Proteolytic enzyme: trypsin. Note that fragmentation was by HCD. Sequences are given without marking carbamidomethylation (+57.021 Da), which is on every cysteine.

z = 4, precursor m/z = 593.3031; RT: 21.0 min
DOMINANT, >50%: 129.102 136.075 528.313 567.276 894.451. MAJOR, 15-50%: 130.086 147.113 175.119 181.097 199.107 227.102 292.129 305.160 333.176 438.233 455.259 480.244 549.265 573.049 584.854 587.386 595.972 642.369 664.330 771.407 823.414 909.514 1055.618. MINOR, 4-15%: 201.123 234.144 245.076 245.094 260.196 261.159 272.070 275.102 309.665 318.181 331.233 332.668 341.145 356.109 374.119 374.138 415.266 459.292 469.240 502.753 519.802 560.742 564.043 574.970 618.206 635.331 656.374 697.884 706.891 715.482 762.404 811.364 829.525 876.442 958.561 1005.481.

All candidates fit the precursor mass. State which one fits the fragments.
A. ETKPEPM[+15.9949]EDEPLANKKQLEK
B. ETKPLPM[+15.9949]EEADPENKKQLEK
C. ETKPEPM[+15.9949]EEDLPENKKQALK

C.

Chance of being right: 99%
Fragment ions: 129.10 is y1-H2O; 528.31 is y9++; 567.28 is b5-H2O; 1055.62 is y9; 147.11 is y1; 584.85 is y10++; 227.10 is internal PE; 771.41 is y13++; 587.39 is y5; 642.37 is y11++; 664.33 is b6-H2O; 595.97 is y15+++; 199.11 is internal PE-CO; 438.23 is b4-H2O; 130.09 is y1-NH3; 829.53 is y7; 356.11 is internal EED-H2O; 618.21 is internal PM[+15.9949]EED; 697.88 is y12-H2O++; 260.20 is y2; 332.67 is b6-H2O++; 706.89 is y12++; 459.29 is y4; 519.80 is y9-NH3++; 245.09 is internal PM[+15.9949]; 245.08 is internal ED; 469.24 is internal PENK; 762.40 is y13-H2O++; 374.12 is internal EED; 415.27 is y7++; 715.48 is y6; 811.36 is b7-H2O; 331.23 is y3; 958.56 is y8; 374.14 is internal EPM[+15.9949]; 341.15 is internal PEN